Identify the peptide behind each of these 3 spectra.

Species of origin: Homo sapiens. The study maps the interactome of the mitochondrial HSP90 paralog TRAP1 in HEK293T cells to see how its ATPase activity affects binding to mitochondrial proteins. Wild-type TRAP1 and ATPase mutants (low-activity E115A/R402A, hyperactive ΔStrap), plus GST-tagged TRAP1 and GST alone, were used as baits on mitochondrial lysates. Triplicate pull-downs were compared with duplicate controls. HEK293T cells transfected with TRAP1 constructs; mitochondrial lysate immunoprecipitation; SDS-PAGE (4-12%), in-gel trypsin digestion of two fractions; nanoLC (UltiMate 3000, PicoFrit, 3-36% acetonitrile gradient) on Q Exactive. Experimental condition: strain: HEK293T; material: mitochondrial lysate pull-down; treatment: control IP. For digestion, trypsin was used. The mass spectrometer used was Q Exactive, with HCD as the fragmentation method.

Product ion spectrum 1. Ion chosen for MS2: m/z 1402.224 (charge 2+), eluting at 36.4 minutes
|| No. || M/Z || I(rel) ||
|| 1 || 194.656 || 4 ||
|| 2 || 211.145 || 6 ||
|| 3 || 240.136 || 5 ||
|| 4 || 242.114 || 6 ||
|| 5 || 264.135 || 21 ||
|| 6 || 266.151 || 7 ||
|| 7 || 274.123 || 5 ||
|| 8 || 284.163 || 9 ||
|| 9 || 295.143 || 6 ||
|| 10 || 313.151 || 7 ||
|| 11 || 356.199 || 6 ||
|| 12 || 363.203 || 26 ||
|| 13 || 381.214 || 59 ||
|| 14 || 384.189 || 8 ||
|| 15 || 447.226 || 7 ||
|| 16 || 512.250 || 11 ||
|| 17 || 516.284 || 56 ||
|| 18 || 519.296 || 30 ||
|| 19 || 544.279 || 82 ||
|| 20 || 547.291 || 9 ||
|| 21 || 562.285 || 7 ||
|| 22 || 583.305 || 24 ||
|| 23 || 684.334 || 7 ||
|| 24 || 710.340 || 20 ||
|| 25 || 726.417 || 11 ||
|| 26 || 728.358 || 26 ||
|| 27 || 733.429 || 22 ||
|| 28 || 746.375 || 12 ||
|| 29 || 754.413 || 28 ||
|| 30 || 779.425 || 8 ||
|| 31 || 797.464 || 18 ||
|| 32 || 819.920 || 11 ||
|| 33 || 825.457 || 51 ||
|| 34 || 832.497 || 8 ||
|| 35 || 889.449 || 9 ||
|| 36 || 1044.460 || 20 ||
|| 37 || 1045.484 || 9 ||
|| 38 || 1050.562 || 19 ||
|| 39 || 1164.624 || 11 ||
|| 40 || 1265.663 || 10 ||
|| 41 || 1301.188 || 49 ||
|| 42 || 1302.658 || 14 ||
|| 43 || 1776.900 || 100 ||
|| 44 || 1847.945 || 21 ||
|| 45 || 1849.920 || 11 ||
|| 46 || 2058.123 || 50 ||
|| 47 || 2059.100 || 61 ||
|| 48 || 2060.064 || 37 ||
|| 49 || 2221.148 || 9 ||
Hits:
* TTPPSVYPLAPGSAAQTNSMVTLGCLVK [highly likely]
Modifications: none
Identified fragments: int(PGS) 242.114 | int(PSV-H2O) 266.151 | int(LGC) 274.123 | int(PSV) 284.163 | int(APGS) 313.151 | int(PPSV) 381.214 | int(PGSAA) 384.189 | int(PSVY) 447.226 | int(PGSAAQ) 512.250 | y5 519.296 | int(PPSVY) 544.279 | b6 583.305 | b7-H2O 728.358 | y7 733.429 | b7 746.375 | y8 832.497 | y10 1050.562 | y11 1164.624 | y12 1265.663 | y26²⁺ 1301.188 | y18 1776.900 | y19 1847.945 | y22 2221.148

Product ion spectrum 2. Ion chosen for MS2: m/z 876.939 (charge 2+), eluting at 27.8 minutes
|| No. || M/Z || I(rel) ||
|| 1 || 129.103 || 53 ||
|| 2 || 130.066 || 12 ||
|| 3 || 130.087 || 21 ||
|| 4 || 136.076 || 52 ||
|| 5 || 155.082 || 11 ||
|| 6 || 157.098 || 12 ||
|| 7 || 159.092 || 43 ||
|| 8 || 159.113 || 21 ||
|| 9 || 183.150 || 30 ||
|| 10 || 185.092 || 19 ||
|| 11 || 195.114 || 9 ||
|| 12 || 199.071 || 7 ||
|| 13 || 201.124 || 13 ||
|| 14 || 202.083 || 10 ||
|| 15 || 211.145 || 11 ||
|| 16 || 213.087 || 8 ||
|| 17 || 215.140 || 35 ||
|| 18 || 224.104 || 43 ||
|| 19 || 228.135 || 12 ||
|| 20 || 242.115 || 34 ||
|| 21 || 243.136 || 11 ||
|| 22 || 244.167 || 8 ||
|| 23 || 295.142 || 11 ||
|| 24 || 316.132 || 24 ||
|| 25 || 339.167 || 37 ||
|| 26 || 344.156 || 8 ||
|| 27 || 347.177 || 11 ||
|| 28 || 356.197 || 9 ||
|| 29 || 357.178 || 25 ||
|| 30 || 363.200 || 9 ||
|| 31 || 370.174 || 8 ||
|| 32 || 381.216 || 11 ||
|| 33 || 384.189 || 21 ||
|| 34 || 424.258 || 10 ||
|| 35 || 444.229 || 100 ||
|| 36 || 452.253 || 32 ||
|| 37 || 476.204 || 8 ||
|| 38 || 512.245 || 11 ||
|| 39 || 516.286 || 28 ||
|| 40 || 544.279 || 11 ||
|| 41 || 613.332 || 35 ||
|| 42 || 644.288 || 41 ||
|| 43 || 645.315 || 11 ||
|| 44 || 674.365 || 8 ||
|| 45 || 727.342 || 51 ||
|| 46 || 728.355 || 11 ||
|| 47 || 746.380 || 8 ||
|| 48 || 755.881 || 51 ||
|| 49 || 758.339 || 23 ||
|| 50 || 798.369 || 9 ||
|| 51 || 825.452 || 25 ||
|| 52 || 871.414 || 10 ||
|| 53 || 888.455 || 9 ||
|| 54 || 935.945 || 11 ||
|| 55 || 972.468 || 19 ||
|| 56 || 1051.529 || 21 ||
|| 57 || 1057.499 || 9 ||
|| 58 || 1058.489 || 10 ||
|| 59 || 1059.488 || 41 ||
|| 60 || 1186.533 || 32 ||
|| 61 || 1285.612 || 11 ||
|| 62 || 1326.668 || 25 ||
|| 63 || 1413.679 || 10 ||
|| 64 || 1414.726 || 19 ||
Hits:
* LEPSGPISTINPCPPCK [almost certain]
Modifications: none
Identified fragments: y1-H2O 129.103 | y1-NH3 130.087 | a2 215.140 | int(PSG-H2O) 224.104 | int(PSG) 242.115 | b2 243.136 | int(PSGP) 339.167 | y3 347.177 | y4 444.229 | int(PSGPI) 452.253 | y6 644.288 | y15²⁺ 755.881 | y7 758.339 | y8 871.414 | y9 972.468 | y10 1059.488 | y13 1326.668 | y14 1413.679

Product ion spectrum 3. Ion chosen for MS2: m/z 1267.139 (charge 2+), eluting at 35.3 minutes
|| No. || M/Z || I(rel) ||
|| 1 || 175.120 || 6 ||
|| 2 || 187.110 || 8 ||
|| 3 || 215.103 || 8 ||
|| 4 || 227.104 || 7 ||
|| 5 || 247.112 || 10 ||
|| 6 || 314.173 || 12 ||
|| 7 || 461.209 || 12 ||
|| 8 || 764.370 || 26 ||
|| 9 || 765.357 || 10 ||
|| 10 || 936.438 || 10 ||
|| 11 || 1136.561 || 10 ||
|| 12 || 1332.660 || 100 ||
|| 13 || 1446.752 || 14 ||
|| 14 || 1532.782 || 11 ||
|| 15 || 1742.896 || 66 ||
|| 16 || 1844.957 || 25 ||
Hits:
* DVVM(+15.99)TQTPLSLPVSLGDQASISCR [highly likely]
Modifications: oxidation on M4
Identified fragments: y1 175.120 | a2 187.110 | b2 215.103 | int(VM(+15.99)) 247.112 | b3 314.173 | b4 461.209 | y7 764.370 | y9 936.438 | y11 1136.561 | y13 1332.660 | y15 1532.782 | y17 1742.896